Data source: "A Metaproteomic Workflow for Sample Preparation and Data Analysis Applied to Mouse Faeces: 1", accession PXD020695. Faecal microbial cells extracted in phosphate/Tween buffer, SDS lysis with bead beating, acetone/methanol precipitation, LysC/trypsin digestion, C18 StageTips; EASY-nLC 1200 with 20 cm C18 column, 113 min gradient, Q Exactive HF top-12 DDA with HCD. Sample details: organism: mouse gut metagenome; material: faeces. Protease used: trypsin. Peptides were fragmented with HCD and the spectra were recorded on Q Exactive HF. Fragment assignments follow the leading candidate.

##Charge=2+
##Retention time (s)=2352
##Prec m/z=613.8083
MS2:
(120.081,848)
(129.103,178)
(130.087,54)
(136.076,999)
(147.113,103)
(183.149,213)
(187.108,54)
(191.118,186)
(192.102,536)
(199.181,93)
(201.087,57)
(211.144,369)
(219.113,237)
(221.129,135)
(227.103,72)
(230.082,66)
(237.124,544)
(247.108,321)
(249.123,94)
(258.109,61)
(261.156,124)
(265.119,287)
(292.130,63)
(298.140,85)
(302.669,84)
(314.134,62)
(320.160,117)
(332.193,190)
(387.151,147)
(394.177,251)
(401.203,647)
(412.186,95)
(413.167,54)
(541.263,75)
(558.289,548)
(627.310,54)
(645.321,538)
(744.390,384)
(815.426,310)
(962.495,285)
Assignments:
mz,ion
147.113,y1 +K
261.156,y2 +N
332.193,y3 +A
558.289,y5 +PE
645.321,y6 +S
744.390,y7 +V
815.426,y8 +A
962.495,y9 +F
265.119,b2 +YT
412.186,b3 +F
129.103,y1-H2O
130.087,y1-NH3
541.263,y5-NH3
627.310,y6-H2O
247.108,b2-H2O
394.177,b3-H2O
237.124,a2
187.108,VS internal
191.118,FA-CO internal
201.087,EA internal
219.113,FA internal
221.129,TF-CO internal
227.103,PE internal
249.123,TF internal
298.140,PEA internal
314.134,SPE internal
320.160,TFA internal
120.081,imm F
136.076,imm Y
Putative peptide: YTFAVSPEANK 99%
Mods: none; Elemental formula: C56H83N13O18; Calculated mass: 1225.5979 Da; Error: +3.4 ppm; Share of listed intensity explained: 76%; Precursor neutral mass: 1225.602 Da; Stretches of unproven order: Y1-T2, P7-E8